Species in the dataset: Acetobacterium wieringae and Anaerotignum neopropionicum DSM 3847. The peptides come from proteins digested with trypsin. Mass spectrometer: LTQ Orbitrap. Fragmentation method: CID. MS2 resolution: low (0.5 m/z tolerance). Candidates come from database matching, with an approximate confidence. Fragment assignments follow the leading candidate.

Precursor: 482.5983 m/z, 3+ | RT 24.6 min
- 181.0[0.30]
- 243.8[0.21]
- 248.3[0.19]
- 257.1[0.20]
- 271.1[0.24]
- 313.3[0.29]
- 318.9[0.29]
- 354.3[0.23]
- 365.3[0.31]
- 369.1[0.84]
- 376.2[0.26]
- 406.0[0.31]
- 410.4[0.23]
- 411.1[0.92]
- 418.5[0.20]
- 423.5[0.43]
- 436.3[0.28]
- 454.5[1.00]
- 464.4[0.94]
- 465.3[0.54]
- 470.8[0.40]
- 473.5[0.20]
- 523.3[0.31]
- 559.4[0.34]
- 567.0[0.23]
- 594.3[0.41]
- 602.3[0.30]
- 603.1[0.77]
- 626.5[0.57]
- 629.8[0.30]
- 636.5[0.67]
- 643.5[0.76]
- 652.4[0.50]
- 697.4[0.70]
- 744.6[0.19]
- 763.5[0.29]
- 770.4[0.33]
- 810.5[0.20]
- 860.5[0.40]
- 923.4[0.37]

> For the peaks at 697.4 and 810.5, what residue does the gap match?
A residue mass of 113.1, that of leucine or isoleucine (L/I), matches the observed gap of 113.1.

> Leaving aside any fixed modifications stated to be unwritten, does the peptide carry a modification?
Yes. Modification list: oxidation on M13.

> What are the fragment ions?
[(248.3, "y2 +TK"), (376.2, "y4 +GA"), (523.3, "y5 +M(+15.99)"), (636.5, "y6 +I"), (318.9, "y6(2+)"), (411.1, "y8(2+) +AI"), (603.1, "y14(2+)"), (652.4, "y15(2+) +V"), (313.3, "b4"), (626.5, "b9"), (697.4, "b10 +A"), (810.5, "b11 +I"), (406.0, "b11(2+)"), (923.4, "b12 +I")]

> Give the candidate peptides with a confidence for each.
AAVAGAGAGAIIM(+15.99)GATK
ID confidence: secure, 99%

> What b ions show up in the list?
b4, b9, b10, b11 and b12.

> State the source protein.
Acetyl-CoA decarbonylase/synthase complex subunit gamma (LNN31_14570, A0ABY6HCC1, Acetobacterium wieringae), residues 168 to 184 (other genes whose proteins hold it: 2).